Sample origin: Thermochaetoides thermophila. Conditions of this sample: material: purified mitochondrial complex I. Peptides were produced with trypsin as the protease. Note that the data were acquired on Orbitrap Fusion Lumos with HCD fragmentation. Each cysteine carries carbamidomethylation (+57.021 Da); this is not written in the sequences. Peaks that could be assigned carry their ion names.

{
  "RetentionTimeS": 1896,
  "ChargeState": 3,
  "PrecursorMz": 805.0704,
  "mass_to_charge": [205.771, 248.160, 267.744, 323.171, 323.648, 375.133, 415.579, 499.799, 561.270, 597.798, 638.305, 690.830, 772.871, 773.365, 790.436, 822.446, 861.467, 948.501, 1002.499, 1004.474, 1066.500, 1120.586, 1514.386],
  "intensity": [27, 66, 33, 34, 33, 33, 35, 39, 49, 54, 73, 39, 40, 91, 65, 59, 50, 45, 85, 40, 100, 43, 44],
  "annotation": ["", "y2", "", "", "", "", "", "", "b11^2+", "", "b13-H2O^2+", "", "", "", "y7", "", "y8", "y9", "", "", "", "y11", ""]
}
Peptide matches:
#1 IDDHIGRADGAATTASASINEVTK: 0.90
Chemical formula: C99H165N31O39 | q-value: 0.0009 | Protein's organism: Chaetomium thermophilum | Neutral mass: 2412.189 Da | Stretches of unproven order: I1-A11, A12-T13, T14-A15, S18-V22, T23-K24